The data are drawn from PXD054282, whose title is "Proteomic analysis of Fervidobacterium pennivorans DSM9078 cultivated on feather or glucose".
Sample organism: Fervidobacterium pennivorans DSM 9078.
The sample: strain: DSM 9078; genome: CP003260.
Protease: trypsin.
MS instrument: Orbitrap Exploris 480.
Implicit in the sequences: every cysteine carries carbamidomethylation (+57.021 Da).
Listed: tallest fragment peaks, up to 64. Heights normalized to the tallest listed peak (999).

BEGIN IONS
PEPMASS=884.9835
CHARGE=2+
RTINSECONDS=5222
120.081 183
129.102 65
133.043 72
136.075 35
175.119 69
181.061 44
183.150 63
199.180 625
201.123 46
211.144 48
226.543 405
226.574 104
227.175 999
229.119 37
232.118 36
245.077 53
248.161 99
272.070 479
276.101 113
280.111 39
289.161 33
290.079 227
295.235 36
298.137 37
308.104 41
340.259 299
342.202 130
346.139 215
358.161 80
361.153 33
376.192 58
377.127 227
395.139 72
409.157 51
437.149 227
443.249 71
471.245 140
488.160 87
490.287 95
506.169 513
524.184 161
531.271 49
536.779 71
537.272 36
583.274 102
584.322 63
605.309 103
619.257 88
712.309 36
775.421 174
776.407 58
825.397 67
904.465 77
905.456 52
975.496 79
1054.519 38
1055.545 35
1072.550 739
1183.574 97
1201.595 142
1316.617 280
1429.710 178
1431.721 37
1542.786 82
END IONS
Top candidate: IILLDEPAEGLDIETK (0.99)
Modified residues: none
Molecular formula: C79H133N17O28
Theoretical neutral mass: 1767.9506 Da
Explained intensity: 53%
Bond coverage: 11 of 15
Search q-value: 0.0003
Order taken from the database: G10-L11, I13-E14, T15-K16
What each peak is:
248.161: y2
490.287: y4
605.309: y5
775.421: y7
904.465: y8
975.496: y9
1072.550: y10
536.779: y10++
1201.595: y11
1316.617: y12
1429.710: y13
1542.786: y14
227.175: b2
340.259: b3
129.102: y1-H2O
1183.574: y11-H2O
199.180: a2
201.123: internal-LD-CO
229.119: internal-LD
245.077: internal-DE
298.137: internal-EPA
342.202: internal-LLD
358.161: internal-LDE
471.245: internal-LLDE
583.274: internal-PAEGLD